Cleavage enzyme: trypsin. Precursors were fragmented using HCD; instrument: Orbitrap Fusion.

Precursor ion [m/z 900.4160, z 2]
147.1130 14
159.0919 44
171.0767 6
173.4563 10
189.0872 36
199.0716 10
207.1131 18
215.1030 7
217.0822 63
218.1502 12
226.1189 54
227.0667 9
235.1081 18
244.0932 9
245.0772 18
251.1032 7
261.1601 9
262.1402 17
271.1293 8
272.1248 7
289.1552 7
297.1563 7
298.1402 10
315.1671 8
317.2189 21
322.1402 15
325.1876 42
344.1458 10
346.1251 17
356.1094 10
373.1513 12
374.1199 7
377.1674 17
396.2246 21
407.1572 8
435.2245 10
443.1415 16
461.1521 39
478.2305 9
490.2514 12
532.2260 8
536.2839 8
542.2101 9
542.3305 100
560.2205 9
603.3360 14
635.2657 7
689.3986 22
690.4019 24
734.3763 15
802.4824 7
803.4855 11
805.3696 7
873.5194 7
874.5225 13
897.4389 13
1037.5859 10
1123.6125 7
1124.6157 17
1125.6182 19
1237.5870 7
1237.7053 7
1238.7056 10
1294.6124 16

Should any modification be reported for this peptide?
None.

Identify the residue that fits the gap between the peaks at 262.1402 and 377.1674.
The difference is 115.0272, which corresponds to aspartate (D), residue mass 115.0269.

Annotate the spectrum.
{"y1": 147.1130, "y2": 262.1402, "y3": 377.1674, "y4": 490.2514, "y5": 603.3360, "y6": 734.3763, "y7": 897.4389, "y10": 1237.5870, "y11": 1294.6124, "b2": 235.1081, "b4": 407.1572, "a2": 207.1131, "a3": 322.1402, "int(ADG)": 244.0932, "int(DGV)": 272.1248, "int(IDD)": 344.1458, "int(PGWYM)": 635.2657, "imm W": 159.0919}

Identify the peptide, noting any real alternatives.
YADGVGPGWYMLIDDK
P(correct): 99%

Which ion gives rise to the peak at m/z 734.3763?
m/z 734.3763 = y6; the last 6 residues (MLIDDK), charge 1+.

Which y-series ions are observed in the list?
y1, y2, y3, y4, y5, y6, y7, y10 and y11.

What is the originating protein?
glycerophosphodiester phosphodiesterase (glpQ, D5REY0), residues 267 to 282.